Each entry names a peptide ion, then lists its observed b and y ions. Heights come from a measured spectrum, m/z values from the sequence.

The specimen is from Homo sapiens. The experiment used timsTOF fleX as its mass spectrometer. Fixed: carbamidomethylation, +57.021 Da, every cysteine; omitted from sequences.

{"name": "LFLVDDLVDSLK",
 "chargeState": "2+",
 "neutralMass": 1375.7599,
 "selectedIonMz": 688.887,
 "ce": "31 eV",
 "mz": [261.160,347.229,374.244,473.312,561.324,588.339,674.408,703.366,789.435,904.462,1003.531,1116.615,1117.578,1263.683],
 "y": [999,400,642,450,143,428,521,564,157,763,364,171,321,285],
 "ann": ["b2","y3","b3","b4","y5","b5","y6","b6","y7","y8","y9","y10","b10","y11"]}

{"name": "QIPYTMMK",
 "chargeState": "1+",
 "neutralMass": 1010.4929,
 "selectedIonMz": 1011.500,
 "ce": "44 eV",
 "mz": [409.194,510.241,603.314,734.354,770.358,865.395,883.442],
 "y": [849,899,824,624,737,762,999],
 "ann": ["y3","y4","b5","b6","y6","b7","y7"]}

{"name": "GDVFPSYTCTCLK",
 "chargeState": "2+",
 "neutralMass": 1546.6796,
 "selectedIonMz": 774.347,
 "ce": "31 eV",
 "mz": [260.197,272.124,419.193,420.228,516.245,521.275,681.306,766.341,782.354,945.417,1032.449,1129.502],
 "y": [761,999,698,872,412,595,238,729,587,420,87,523],
 "ann": ["y2","b3","b4","y3","b5","y4","y5","b7","y6","y7","y8","y9"]}

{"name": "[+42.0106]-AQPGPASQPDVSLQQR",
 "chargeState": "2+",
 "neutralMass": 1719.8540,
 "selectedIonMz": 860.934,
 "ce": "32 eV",
 "mz": [431.236,631.352,779.368,942.500,1325.681,1479.755],
 "y": [484,602,404,999,71,714],
 "ann": ["y3","y5","b8","y8","y12","y14"]}